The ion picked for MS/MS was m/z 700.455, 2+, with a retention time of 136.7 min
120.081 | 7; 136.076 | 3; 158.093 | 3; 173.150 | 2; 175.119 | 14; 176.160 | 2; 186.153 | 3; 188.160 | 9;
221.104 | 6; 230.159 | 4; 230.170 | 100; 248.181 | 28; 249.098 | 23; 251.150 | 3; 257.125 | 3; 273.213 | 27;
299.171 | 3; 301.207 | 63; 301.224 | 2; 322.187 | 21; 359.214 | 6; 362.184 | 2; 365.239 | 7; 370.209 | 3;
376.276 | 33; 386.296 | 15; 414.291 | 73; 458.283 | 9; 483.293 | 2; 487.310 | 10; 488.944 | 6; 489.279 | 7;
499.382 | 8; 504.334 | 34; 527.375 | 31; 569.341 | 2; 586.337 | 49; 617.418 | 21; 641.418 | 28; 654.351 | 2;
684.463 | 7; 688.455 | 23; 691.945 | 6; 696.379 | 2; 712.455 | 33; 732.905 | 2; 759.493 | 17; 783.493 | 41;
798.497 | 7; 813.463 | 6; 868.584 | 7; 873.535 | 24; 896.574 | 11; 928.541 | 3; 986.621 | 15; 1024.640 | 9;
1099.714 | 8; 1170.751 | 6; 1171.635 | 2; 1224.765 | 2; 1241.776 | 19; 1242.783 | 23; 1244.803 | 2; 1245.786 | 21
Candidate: [TMT6plex]-ALINAAIQK[TMT6plex] (0.99)
Formula: C58[13C]8H116N14[15N]2O16 | Calculated mass: 1398.8964 Da | Explained intensity: 66% | Bonds covered: 8 of 8 | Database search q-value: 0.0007 | Specificity: one end was not made by the enzyme | Order not fixed by the main ion series: none
Annotated peaks: 376.276 [y1], 504.334 [y2], 617.418 [y3], 688.455 [y4], 759.493 [y5], 873.535 [y6], 986.621 [y7], 301.207 [b1], 414.291 [b2], 527.375 [b3], 641.418 [b4], 712.455 [b5], 783.493 [b6], 896.574 [b7], 1024.640 [b8], 487.310 [y2-NH3], 273.213 [a1], 386.296 [a2], 499.382 [a3], 684.463 [a5], 868.584 [a7], 691.945 [precursor-NH3 2+], 257.125 [internal NAA], 299.171 [internal INA], 370.209 [internal INAA], 230.170 [cleaved tag]

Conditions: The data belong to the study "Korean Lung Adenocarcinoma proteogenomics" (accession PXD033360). Species of origin: Homo sapiens. Conditions of this sample: material: lung tissue; clinical group: never-smoker lung adenocarcinoma without EGFR or ALK alteration; extract: tryptic peptides, high-pH reversed-phase fraction, global proteome; fraction: 5. The peptides come from proteins digested with trypsin. Fragment spectra were generated by HCD and measured on Q Exactive.